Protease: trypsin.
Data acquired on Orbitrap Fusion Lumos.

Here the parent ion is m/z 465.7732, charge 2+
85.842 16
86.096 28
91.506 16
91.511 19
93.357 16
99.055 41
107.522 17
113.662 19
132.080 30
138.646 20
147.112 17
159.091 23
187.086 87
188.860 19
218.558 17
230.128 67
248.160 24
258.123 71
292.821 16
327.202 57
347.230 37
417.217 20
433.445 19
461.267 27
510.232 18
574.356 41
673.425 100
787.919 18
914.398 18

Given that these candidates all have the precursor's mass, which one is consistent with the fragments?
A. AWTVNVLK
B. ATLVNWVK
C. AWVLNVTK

(C)

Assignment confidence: almost certain, 99%
Peak identities:
imm L/I	86.096
y1	147.112
imm W	159.091
a2	230.128
y2	248.160
b2	258.123
internal VLN	327.202
y3	347.230
y4	461.267
y5	574.356
y6	673.425